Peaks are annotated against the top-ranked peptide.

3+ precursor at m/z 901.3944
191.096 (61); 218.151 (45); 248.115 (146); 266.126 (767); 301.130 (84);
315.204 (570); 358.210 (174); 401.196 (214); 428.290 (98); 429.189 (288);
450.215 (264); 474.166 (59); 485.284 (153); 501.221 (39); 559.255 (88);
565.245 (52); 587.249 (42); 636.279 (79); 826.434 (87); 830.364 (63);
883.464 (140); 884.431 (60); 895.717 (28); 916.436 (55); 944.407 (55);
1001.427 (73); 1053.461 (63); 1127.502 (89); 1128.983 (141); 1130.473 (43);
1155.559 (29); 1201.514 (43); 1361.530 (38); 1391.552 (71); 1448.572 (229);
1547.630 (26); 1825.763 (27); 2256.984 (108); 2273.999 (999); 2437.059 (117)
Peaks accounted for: y21 2273.999; b3 266.126; b4 429.189; y4 450.215; y13 1448.572; a4 401.196; b3-H2O 248.115; y21-NH3++ 1128.983; y22 2437.059; y21-NH3 2256.984; internal-HY 301.130; y6 636.279; y9 1001.427; y7 830.364; y19++ 1053.461; y8 944.407; y5 565.245; y10 1130.473; y11 1201.514; y9++ 501.221; y12 1361.530; b11 1155.559; prec-NH3+++ 895.717; y14 1547.630
Sequence: GAHYPASKDDLVSC[+57.0215]AEGNH[+57.0215]ADSGMR
Estimated confidence: 0.90
Other candidates: none in contention
PTMs: carbamidomethylation on C14 and carbamidomethylation on H19 | Monoisotopic mass: 2701.1609 Da | Mass error: +0.2 ppm | Cleavages seen: 14 of 24 | Residues whose order the peaks leave open: G1-H3, P5-A6, S7-L11, S22-R25

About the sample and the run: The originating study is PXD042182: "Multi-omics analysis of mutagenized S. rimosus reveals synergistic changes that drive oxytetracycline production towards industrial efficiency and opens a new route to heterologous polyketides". In terms of species, the sample is from Streptomyces rimosus subsp. rimosus. Recorded for this sample: material: cells. Proteolytic enzyme: trypsin. The data come from Q Exactive HF. Peaks come from MaxQuant's processed lists, in which most multiply charged fragments are given as 1+.